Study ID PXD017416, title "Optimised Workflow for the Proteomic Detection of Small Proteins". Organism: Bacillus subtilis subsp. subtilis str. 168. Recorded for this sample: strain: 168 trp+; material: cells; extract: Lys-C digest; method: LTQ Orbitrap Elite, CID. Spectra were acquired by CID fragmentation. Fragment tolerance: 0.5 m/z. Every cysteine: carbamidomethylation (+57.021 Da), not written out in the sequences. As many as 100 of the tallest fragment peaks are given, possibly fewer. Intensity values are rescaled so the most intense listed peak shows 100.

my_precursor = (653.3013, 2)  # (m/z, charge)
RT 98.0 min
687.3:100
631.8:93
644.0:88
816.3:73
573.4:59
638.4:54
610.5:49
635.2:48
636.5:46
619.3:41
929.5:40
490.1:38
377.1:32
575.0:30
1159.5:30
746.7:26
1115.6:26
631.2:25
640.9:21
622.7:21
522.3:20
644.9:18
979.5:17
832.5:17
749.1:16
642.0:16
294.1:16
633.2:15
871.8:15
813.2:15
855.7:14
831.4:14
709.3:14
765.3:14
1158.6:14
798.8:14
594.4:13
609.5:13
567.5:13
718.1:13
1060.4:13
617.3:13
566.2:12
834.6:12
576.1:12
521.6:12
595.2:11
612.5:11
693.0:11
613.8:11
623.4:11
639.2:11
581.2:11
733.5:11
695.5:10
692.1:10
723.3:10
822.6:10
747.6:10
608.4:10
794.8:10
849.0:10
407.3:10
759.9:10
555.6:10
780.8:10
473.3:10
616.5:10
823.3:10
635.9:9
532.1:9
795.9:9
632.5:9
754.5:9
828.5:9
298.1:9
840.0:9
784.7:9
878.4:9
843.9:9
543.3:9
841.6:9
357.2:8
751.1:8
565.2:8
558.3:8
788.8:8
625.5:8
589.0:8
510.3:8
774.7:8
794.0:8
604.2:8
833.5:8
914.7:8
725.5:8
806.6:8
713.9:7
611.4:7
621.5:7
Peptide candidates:
1. (carb)-FGELENPDDVK, probability 0.90
PTMs: carbamylation on the N-terminus | Calculated monoisotopic mass: 1304.5885 Da | Error: -0.3 ppm | Share of listed intensity explained: 30% | Backbone bonds with an ion: 7 of 10 | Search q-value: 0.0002 | Protein: Uncharacterized protein YxjG (yxjG, P42318) | Precursor neutral mass: 1304.588 Da | Order taken from the database: G2-E3, P7-D9
Peak assignments: b3 377.1, b4 490.1, y10^2+ 558.3, y5 573.4, b5 619.3, p-H2O^2+ 644.0, y6 687.3, y7 816.3, y8 929.5, b9 1060.4, y10 1115.6, b10 1159.5